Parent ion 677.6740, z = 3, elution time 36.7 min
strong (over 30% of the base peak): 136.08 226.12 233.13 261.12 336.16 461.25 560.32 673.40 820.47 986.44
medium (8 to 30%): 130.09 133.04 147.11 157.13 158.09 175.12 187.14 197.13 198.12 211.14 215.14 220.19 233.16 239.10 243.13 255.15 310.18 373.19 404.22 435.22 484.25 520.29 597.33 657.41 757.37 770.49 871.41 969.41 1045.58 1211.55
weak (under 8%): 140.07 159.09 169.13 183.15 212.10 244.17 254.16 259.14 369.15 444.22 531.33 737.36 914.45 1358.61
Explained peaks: 175.12 -> y1, 404.22 -> y4, 461.25 -> y5, 560.32 -> y6, 673.40 -> y7, 820.47 -> y8, 1045.58 -> y10, 254.16 -> b2, 484.25 -> b4, 597.33 -> b5, 757.37 -> b6, 871.41 -> b7, 986.44 -> b8, 1211.55 -> b10, 1358.61 -> b11, 158.09 -> y1-17, 259.14 -> y2-17, 444.22 -> y5-17, 969.41 -> b8-17, 198.12 -> internal-PQ-28, 215.14 -> internal-EL-28, 226.12 -> internal-PQ, 243.13 -> internal-EL, 373.19 -> internal-PQF, 133.04 -> immonium C(cam)
Proposed peptide: RPTELC[Carbamidomethyl]NDPQFIVGGATR (high)
Error: -0.1 ppm
Intensity explained: 53%
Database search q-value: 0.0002
Source protein: Calpain-2 catalytic subunit (CAPN2, F6PGW8)
Taxon: Equus caballus
Order not fixed by the main ion series: R1-P2, T3-E4, P9-Q10, G15-T17

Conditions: The sample was sourced from Equus caballus. Sample details: material: synovial fluid; health: osteochondrosis; extract: ProteoMiner low-abundance protein enrichment, on-bead tryptic digest. Digest: trypsin. Recorded on Q Exactive.